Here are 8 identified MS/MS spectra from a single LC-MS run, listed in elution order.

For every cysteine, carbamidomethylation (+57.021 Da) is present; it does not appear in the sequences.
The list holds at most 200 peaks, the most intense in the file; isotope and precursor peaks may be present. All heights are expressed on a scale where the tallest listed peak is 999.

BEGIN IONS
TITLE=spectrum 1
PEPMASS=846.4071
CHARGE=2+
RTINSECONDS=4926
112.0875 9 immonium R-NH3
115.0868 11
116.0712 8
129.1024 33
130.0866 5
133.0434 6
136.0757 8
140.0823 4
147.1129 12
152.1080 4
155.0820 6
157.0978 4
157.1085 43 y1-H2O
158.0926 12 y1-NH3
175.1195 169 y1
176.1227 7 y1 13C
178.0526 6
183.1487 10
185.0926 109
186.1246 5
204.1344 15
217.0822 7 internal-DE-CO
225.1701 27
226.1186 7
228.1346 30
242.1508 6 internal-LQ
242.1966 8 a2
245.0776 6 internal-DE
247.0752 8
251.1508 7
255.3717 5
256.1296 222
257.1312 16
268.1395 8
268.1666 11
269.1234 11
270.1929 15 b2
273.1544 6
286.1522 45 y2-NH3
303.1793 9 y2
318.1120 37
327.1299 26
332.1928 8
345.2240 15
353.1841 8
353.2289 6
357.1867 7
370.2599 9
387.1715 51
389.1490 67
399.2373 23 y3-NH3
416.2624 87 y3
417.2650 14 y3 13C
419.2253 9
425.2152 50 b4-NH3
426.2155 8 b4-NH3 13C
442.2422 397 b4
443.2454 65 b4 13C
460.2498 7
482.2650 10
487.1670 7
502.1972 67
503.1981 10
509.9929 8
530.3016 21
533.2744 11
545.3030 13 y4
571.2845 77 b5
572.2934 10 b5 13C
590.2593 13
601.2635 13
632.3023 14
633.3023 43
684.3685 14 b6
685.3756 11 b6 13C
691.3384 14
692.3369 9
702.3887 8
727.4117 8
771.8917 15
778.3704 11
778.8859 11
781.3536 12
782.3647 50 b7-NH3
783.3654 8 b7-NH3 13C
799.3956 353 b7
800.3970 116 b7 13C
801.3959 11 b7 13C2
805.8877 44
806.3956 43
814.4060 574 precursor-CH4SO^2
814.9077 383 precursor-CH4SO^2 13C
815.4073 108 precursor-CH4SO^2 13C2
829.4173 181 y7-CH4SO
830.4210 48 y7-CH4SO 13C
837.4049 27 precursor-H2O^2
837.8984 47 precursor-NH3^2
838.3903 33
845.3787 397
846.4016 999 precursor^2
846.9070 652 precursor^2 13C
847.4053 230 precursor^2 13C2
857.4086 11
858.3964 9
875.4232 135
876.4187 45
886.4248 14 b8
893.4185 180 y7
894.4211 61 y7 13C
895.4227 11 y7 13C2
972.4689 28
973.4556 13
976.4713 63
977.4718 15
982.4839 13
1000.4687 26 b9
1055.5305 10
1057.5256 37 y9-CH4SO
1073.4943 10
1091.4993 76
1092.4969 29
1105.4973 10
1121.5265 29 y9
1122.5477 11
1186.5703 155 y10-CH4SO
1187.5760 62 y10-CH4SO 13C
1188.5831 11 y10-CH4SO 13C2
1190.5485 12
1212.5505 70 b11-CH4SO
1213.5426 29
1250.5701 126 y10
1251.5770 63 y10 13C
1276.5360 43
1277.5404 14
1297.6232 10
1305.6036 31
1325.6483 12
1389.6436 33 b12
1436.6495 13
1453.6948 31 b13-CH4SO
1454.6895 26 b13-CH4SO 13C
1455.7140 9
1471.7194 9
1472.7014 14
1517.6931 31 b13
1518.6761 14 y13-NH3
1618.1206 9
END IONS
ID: RIGDELDSNM(ox)ELQR [almost certain, 99%]

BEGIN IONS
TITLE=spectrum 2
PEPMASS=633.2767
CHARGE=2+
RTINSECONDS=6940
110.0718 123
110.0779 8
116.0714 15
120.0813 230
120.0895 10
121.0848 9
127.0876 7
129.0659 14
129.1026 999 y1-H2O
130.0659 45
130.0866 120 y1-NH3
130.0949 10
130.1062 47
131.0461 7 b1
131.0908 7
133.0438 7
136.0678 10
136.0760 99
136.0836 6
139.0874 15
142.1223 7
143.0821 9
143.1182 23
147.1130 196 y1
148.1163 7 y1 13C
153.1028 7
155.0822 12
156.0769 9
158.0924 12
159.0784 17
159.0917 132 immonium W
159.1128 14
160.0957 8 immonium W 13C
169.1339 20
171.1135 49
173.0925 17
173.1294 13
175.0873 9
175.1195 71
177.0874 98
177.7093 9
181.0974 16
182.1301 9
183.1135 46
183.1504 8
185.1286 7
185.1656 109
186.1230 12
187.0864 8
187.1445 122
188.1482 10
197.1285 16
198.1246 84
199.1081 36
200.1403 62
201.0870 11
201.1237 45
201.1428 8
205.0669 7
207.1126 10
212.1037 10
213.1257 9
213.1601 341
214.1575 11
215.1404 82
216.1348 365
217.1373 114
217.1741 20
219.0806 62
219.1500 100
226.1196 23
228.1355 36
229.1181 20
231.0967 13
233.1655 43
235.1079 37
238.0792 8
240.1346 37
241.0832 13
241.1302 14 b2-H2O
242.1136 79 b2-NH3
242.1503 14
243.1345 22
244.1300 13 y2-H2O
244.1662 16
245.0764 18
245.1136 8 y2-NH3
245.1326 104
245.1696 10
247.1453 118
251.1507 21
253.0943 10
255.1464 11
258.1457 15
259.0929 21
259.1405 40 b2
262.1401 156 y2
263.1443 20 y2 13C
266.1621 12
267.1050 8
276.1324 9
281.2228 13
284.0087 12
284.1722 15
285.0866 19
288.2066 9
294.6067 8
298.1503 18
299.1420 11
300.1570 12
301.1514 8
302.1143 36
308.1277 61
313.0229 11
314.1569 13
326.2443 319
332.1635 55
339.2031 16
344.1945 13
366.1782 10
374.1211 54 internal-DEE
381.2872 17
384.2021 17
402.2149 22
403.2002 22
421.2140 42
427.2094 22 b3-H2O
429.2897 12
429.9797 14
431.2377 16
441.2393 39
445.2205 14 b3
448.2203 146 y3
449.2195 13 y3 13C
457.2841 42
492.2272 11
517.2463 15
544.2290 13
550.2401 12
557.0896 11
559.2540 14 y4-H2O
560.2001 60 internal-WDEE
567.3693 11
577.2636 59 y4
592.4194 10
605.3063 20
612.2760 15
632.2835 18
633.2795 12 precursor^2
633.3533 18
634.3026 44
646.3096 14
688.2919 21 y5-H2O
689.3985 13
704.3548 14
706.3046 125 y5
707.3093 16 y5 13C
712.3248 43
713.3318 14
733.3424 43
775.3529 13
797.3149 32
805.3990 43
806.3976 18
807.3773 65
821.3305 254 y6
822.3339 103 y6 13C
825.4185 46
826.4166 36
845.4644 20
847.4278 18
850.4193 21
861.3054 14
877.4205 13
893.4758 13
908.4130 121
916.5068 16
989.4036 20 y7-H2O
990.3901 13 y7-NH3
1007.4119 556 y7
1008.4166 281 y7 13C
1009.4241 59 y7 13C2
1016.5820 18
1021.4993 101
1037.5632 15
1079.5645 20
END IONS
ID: (carb)-SKWDEEWDK [almost certain, 98%]

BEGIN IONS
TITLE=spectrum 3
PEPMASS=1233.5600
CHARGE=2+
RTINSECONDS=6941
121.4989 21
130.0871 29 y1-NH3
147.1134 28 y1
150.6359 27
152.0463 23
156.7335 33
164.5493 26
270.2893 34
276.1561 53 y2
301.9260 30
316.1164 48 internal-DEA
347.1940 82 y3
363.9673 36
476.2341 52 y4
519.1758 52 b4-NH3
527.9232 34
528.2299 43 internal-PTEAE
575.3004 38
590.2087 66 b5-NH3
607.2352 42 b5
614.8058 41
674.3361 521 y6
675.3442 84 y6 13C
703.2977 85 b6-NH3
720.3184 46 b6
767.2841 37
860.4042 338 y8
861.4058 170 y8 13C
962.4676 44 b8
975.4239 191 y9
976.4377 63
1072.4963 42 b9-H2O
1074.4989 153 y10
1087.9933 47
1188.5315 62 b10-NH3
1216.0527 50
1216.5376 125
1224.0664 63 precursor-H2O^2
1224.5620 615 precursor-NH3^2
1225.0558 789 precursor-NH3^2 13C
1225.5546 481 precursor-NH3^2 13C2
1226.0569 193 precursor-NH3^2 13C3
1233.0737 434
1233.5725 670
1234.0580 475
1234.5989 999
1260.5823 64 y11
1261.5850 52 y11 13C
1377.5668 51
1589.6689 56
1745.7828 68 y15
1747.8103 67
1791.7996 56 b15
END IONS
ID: QYDEALNKQDWVDGEPTEAEK selected as M+1 [highly likely, 90%]

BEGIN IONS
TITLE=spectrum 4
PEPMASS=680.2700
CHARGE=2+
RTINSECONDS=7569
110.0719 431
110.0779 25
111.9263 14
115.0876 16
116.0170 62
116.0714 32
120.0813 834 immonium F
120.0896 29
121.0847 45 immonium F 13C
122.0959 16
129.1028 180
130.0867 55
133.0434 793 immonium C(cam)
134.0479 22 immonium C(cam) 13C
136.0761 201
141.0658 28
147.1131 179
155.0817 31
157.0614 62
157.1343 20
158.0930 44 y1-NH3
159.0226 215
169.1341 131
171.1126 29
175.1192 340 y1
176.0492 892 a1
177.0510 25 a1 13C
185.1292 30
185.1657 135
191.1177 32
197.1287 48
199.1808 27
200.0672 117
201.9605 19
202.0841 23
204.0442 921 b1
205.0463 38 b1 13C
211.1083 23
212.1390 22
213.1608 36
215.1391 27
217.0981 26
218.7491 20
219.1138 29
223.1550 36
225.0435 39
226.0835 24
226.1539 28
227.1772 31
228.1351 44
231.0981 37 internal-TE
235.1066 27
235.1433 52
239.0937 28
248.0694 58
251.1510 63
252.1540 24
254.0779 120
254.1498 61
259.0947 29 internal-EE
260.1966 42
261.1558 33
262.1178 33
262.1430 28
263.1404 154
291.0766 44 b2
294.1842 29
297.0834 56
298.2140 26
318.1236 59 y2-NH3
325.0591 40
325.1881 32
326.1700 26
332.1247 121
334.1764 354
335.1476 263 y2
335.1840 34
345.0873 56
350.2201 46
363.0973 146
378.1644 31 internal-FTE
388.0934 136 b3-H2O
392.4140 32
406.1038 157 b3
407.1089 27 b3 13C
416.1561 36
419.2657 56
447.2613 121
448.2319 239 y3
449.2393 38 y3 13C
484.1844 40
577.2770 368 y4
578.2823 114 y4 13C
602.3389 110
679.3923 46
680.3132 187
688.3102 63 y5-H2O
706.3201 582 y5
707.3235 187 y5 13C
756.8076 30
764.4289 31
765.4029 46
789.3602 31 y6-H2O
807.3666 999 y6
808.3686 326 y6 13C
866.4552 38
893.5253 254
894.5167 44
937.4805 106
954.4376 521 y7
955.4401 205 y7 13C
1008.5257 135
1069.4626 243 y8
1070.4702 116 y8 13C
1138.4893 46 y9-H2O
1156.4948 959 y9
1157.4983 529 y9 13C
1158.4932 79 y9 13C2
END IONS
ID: (carb)-CSDFTEEICR [almost certain, 99%]

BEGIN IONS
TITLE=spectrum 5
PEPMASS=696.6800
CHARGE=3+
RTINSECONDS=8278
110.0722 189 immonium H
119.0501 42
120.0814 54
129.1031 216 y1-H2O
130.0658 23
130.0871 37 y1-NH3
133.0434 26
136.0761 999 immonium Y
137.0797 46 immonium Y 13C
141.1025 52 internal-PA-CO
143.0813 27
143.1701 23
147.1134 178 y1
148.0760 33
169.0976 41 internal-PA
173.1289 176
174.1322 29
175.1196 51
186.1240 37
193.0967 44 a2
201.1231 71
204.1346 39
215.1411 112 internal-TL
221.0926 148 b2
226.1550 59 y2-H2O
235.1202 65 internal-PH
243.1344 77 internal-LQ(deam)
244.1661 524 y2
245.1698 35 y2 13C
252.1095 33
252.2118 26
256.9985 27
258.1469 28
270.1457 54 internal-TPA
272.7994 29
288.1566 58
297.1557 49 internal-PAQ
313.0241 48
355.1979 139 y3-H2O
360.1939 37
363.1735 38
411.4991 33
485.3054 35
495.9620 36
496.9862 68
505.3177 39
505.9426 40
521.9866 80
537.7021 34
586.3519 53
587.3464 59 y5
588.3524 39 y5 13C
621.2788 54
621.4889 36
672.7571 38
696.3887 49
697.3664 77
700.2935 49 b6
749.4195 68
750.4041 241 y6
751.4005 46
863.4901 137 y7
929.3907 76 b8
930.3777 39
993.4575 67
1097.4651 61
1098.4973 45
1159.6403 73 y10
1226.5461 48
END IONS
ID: YGMNPHQTPAQLYTLQ(deam)PK [highly likely, 95%]; YGMNPHQTPAQ(deam)LYTLQPK [less likely, 5%]
These differ only in where the modification sits.

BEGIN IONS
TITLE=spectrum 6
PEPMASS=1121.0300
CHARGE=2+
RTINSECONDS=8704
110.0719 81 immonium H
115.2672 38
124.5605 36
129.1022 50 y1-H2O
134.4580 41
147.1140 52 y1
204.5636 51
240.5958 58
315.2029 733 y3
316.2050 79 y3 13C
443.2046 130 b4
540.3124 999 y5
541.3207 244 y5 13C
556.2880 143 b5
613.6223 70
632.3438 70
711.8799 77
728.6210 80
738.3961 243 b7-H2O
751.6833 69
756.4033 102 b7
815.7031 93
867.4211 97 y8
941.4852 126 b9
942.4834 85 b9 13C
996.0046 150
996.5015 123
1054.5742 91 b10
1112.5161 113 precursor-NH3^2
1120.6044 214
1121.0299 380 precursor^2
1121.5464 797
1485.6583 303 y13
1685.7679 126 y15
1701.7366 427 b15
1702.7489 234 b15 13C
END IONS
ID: TFGHLSLGQICCPDDPQPAK [highly likely, 90%]

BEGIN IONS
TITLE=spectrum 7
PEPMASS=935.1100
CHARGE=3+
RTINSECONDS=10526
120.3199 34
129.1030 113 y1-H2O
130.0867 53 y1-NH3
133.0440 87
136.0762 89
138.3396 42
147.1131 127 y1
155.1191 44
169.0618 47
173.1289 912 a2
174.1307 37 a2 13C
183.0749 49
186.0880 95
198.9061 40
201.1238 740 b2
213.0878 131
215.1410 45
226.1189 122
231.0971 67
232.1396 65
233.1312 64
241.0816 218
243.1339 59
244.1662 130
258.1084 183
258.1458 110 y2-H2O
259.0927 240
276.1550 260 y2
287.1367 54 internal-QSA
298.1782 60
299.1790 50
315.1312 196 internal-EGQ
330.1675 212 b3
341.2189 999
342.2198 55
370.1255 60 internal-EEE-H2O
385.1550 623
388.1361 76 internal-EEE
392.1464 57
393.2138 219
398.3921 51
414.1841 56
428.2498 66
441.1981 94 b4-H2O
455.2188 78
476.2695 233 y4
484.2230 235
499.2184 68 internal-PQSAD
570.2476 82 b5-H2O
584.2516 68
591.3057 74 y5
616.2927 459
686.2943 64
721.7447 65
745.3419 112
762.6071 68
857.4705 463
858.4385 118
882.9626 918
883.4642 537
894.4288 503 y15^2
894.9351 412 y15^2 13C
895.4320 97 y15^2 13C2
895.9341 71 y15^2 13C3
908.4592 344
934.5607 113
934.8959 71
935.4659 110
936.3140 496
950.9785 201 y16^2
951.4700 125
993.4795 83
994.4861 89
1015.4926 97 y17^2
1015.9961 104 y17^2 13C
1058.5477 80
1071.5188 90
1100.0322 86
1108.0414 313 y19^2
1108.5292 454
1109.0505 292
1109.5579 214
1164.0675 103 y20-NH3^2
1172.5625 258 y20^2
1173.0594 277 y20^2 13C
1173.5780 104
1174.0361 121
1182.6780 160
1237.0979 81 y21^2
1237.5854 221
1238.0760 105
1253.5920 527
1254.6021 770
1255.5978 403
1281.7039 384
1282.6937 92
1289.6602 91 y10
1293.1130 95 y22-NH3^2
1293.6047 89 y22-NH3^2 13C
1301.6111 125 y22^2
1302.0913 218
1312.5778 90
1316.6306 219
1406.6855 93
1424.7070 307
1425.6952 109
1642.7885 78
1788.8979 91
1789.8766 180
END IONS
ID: SLEEEGQELPQSADVQRWEDTVEK selected as M+1 [highly likely, 90%]

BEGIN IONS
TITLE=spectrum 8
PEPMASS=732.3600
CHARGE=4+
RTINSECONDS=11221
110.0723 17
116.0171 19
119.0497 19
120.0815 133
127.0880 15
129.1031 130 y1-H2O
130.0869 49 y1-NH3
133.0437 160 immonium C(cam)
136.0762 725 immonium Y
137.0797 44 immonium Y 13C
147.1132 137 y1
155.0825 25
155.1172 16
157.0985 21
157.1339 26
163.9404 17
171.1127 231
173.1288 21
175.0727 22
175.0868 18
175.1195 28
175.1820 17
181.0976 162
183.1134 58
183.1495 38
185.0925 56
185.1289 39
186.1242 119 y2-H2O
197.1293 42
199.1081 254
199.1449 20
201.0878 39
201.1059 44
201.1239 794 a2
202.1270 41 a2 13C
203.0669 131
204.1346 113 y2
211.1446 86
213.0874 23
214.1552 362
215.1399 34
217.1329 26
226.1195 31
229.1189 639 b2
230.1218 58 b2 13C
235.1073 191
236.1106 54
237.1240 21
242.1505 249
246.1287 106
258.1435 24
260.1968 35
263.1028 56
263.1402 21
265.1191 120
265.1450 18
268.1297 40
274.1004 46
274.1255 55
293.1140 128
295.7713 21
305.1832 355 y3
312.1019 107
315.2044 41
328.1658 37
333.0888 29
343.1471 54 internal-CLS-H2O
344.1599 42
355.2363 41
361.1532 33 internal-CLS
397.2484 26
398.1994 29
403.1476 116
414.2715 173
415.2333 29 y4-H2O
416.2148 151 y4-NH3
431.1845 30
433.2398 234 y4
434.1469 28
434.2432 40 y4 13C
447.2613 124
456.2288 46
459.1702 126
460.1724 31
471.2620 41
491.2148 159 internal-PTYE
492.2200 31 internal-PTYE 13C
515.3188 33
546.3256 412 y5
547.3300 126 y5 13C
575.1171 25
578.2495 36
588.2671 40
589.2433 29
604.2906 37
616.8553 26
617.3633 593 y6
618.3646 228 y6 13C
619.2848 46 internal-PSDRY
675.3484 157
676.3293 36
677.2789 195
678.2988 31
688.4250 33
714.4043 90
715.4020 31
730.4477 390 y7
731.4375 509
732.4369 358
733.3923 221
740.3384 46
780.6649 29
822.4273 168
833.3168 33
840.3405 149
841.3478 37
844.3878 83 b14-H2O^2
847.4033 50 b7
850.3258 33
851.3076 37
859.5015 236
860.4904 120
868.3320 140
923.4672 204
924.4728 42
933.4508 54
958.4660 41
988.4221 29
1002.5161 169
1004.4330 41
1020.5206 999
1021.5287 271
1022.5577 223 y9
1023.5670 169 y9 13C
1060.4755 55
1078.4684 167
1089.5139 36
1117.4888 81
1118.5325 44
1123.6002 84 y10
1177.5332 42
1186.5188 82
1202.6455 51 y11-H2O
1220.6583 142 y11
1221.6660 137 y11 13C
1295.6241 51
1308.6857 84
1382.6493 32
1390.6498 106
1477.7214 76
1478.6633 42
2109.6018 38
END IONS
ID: VEPSDRYPQCLCLSPTYELALQTGK selected as M+1 [highly likely, 90%]

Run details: Sampled organism(s): Homo sapiens. The sample: strain: HEK293T; material: cells; method: Q Exactive, data-dependent MS/MS. Cleaved with trypsin. How were the ions fragmented? By HCD.